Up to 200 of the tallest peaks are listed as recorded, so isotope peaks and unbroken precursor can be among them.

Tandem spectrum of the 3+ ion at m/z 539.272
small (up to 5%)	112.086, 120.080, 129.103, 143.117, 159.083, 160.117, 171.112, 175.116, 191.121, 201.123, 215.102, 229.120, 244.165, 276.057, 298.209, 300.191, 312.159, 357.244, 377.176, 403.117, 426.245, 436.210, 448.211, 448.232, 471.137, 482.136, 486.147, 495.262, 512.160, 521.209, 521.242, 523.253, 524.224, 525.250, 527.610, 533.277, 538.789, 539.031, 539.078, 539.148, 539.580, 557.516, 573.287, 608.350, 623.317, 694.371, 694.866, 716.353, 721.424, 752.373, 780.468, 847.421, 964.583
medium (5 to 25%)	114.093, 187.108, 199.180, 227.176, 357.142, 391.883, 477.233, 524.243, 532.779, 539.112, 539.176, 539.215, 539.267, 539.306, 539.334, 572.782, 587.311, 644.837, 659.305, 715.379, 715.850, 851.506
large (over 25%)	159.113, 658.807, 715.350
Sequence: SVLGDVGITEVFSDR and a sodium ion in place of a proton (+21.982 Da), position not fixed by the fragments - 90%
Protein: Alpha-1-antiproteinase (SERPINA1, P34955)
Location: 323-337
Neutral mass: 1614.794 Da
Ion assignments: 175.116 -> y1, 377.176 -> y3, 524.243 -> y4, 623.317 -> y5, 312.159 -> y5++, 523.253 -> y9++, 572.782 -> y10++, 658.807 -> y12++, 715.350 -> y13++, 477.233 -> y13+++, 187.108 -> b2, 300.191 -> b3, 159.113 -> a2, 539.267 -> p+++, 143.117 -> LG-CO internal, 171.112 -> LG internal, 215.102 -> DV internal, 112.086 -> R-NH3 immonium, 120.080 -> F immonium, 160.117 -> a2 M+1, 525.250 -> y4 M+1, 573.287 -> y10++ M+1, 659.305 -> y12++ M+1, 715.850 -> y13++ M+1, 716.353 -> y13++ M+2

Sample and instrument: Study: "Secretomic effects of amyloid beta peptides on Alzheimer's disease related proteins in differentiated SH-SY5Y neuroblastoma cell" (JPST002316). Sampled organism(s): Homo sapiens. The sample: strain: SH-SY5Y; material: culture medium (secretome); differentiation: retinoic acid and BDNF; dose: 100 µg/mL; medium: DMEM with 10% FBS; method: nanoLC ZenoTOF 7600 DDA. Cleaved with trypsin. The data were collected using HCD fragmentation.